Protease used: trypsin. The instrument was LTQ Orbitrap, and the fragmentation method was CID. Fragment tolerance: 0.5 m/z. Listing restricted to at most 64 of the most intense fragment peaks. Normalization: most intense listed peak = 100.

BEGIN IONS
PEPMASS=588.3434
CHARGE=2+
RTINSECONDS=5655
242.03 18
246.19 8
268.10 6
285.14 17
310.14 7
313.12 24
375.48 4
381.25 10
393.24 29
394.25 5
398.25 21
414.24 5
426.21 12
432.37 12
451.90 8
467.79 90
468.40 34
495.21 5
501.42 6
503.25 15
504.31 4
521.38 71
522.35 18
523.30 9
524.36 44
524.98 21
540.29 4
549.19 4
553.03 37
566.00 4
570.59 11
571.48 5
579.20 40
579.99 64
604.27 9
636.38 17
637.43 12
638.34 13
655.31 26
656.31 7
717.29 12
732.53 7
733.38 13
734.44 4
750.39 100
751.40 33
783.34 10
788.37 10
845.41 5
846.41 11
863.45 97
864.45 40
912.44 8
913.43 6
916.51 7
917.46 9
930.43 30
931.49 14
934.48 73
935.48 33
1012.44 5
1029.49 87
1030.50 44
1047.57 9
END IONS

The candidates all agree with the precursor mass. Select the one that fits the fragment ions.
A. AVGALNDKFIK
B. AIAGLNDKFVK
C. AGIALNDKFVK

C
The matched b and y ions number 4 for A, 16 for B and 21 for C.

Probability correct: 99%
Fragment matches:
- b(3), 242.03
- y(2), 246.19
- a(4), 285.14
- b(4), 313.12
- y(3), 393.24
- y(3) M+1, 394.25
- a(5), 398.25
- b(5), 426.21
- y(7) 2+, 432.37
- y(8) 2+, 467.79
- y(4)-H2O, 503.25
- y(4), 521.38
- y(4) M+1, 522.35
- y(9) 2+, 524.36
- b(6), 540.29
- y(10) 2+, 553.03
- precursor-H2O 2+, 579.20
- y(5), 636.38
- b(7)-NH3, 638.34
- b(7), 655.31
- b(7) M+1, 656.31
- y(6)-NH3, 733.38
- y(6)-NH3 M+1, 734.44
- y(6), 750.39
- y(6) M+1, 751.40
- b(8), 783.34
- y(7)-H2O, 845.41
- y(7)-NH3, 846.41
- y(7), 863.45
- y(7) M+1, 864.45
- b(9)-H2O, 912.44
- y(8)-H2O, 916.51
- y(8)-NH3, 917.46
- b(9), 930.43
- b(9) M+1, 931.49
- y(8), 934.48
- y(8) M+1, 935.48
- b(10)-NH3, 1012.44
- b(10), 1029.49
- b(10) M+1, 1030.50
- y(9), 1047.57